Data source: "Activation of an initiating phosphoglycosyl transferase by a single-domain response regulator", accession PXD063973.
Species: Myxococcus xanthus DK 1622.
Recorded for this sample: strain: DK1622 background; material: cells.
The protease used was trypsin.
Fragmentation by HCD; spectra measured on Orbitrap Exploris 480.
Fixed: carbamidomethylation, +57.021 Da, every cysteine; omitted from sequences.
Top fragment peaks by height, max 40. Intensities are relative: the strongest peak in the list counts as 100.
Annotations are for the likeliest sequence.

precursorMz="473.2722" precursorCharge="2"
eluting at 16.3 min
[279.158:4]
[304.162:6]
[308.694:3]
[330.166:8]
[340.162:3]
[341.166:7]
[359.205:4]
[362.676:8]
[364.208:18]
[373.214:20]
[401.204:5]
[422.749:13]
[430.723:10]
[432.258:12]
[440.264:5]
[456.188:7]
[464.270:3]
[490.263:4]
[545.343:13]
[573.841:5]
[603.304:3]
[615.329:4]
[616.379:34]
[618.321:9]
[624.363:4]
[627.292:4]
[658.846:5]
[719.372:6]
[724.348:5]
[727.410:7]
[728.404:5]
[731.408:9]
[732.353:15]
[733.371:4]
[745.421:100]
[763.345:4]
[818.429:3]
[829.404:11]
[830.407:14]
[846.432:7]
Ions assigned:
304.162 y2 +ER
432.258 y3 +K
545.343 y4 +L
616.379 y5 +A
308.694 y5++
745.421 y6 +E
373.214 y6++
422.749 y7++ +V
330.166 b3 +TVE
401.204 b4 +A
727.410 y6-H2O
728.404 y6-NH3
364.208 y6-H2O++
464.270 prec-H2O++
What it could be:
* TVEALKER 99%
Chemical formula: C40H72N12O14; Error: +0.8 ppm; Cleavages seen: 6 of 7; Protein's organism: Myxococcus xanthus; Termini: one end was not made by the enzyme; Order not fixed by the main ion series: E7-R8